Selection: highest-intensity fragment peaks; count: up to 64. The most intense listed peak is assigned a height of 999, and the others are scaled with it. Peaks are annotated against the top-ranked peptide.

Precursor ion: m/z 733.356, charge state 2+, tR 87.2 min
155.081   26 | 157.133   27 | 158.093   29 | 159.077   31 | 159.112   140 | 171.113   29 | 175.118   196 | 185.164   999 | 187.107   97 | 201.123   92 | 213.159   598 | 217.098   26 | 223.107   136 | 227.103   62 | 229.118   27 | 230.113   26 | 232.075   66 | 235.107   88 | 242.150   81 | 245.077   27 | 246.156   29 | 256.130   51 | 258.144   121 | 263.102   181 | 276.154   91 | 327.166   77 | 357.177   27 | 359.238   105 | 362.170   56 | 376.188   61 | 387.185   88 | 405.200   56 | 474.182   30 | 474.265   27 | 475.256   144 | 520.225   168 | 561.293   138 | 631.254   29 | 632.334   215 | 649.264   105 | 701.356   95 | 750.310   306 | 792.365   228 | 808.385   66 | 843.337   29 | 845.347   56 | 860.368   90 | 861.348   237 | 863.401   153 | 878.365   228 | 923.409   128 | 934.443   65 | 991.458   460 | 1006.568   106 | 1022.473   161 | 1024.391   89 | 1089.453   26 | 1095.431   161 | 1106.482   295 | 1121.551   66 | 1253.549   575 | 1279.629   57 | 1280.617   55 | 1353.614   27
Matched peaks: y2 at 276.154, y3 at 405.200, y4 at 520.225, y5 at 649.264, y6 at 750.310, y7 at 878.365, y8 at 991.458, y9 at 1106.482, y10 at 1253.549, b2 at 213.159, b4 at 475.256, y2-H2O at 258.144, y3-H2O at 387.185, y5-H2O at 631.254, y7-H2O at 860.368, y7-NH3 at 861.348, y9-NH3 at 1089.453, a2 at 185.164, int DI-CO at 201.123, int DI at 229.118, int QT at 230.113, int FD-CO at 235.107, int IQ at 242.150, int ED at 245.077, int FD at 263.102, int DIQ at 357.177, int VFD at 362.170, int FDI at 376.188, int QTED at 474.182
Candidate: LVFDIQTEDEEK - 99%
Elemental formula: C64H100N14O25; Calculated monoisotopic mass: 1464.6984 Da; Cleavages seen: 9 of 11; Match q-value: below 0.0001; Organism: Ruegeria pomeroyi; Observed mass: 1464.697 Da; Stretches of unproven order: L1-V2, E11-K12

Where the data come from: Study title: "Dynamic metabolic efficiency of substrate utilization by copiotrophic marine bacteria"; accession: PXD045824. Organisms in this study: Alteromonas macleodii and Ruegeria pomeroyi DSS-3. Experimental condition: strain: DSS-3; material: cells; medium: acetate. Proteins were cut into peptides with trypsin. Run on Orbitrap Fusion.